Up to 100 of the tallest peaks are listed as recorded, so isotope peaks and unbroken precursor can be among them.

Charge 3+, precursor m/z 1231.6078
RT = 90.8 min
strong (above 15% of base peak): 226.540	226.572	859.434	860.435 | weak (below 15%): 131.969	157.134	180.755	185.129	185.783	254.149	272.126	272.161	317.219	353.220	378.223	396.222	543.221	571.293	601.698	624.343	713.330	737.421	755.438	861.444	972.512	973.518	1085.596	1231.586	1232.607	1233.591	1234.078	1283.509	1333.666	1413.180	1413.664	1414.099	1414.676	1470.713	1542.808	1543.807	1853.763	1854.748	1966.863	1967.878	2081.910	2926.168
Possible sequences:
1. ALSVGVDLIC(+57.02)AQGGEGGGHTGDVPC(+57.02)SLLIPAC(+57.02)VDAVK	90%
Modifications: carbamidomethylation on C10, carbamidomethylation on C25 and carbamidomethylation on C32; Molecular formula: C156H258N44O53S3; Monoisotopic mass: 3691.8008 Da; Precursor mass error: +0.2 ppm; Cleavages seen: 11 of 36; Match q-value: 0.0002; From protein: Uncharacterized protein (FOMPIDRAFT_1047406, S8EDH0); Location: 147-183; Observed mass: 3691.802 Da
Marked peaks:
157.13 a2
185.13 b2
254.15 b3-H2O
272.13 internal GVD
272.16 b3
317.22 y3
353.22 b4-H2O
543.22 internal PAC(+57.02)VD
571.29 internal PC(+57.02)SLL
624.34 b7-H2O
737.42 b8-H2O
755.44 b8
859.43 y8
860.44 y8 M+1
861.44 y8 M+2
972.51 y9
973.52 y9 M+1
1085.60 y10
1233.59 y25(2+)
1413.18 y28(2+)
1470.71 b15
1542.81 y14
1543.81 y14 M+1

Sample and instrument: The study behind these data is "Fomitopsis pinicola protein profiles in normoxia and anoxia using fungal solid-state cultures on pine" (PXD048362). Taxonomy: Fomitopsis pinicola. Proteolytic enzyme: trypsin. Instrument: Orbitrap Exploris 480.